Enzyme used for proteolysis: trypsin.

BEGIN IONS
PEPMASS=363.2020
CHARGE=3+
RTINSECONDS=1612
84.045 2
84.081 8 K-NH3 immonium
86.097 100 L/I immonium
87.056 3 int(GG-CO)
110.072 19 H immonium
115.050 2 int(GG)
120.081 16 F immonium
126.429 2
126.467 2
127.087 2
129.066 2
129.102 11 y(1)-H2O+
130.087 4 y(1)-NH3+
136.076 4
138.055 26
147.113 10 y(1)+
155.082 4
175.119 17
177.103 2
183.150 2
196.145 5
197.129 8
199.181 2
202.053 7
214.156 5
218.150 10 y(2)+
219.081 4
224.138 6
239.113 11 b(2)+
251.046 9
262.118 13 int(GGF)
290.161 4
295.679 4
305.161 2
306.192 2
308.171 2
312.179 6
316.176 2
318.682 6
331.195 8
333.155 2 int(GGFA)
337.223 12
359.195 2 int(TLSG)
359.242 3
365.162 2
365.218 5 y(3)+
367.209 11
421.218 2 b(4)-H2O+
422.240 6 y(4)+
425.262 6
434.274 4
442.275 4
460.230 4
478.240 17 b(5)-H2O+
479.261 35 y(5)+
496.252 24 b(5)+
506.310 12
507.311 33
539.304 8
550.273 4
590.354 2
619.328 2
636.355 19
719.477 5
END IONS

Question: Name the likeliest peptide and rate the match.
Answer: HTLSGLGGFAK [secure]

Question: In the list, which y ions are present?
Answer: y1, y2, y3, y4 and y5.

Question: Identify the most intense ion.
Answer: For m/z 86.097, the assignment is L/I immonium: the immonium ion of leucine or isoleucine.

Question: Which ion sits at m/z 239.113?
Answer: The peak at m/z 239.113 is assigned to b(2)+, which represents the first 2 residues (HT), charge 1+.